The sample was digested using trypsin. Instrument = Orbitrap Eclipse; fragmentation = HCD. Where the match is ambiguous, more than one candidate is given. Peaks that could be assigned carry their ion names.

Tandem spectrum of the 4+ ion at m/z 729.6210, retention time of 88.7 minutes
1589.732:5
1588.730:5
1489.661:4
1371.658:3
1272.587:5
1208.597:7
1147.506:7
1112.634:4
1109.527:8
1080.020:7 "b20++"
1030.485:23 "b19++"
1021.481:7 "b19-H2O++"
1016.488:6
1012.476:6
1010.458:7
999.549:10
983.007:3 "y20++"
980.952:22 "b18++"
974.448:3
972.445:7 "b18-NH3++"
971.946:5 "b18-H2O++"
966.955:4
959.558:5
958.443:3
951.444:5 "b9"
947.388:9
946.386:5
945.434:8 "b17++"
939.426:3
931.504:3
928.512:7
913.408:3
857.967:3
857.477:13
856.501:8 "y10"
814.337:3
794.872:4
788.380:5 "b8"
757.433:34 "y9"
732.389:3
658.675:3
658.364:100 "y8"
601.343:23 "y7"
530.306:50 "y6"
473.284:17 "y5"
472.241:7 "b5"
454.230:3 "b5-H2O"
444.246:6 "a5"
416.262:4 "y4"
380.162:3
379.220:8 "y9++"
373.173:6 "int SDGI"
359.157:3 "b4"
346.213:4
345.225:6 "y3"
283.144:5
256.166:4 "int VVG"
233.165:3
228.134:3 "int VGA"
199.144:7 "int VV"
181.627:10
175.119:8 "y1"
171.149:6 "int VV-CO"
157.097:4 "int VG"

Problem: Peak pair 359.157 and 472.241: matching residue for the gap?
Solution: gap=113.084; residue=leucine or isoleucine (L/I); residue mass=113.084

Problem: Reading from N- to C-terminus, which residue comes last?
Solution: R, that is, arginine.

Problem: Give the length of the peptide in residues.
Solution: Number of residues: 29.

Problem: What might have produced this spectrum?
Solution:
1. VSDGISTQYPVVDHEFDAVVVGAGGAGLR (confidence 99%)

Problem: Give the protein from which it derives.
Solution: Succinate dehydrogenase [ubiquinone] flavoprotein subunit, mitochondrial (Sdha, A0A3L7I877), residues 47 to 75 (not unique: other genes encoding it, 1).

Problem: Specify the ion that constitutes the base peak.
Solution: m/z 658.364: y8, the last 8 residues (GAGGAGLR), charge 1+.

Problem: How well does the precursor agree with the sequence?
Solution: A theoretical m/z of 729.6188 puts the error at +3.0 ppm.

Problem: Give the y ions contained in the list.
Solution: y1, y3, y4, y5, y6, y7, y8, y9, y10 and y20.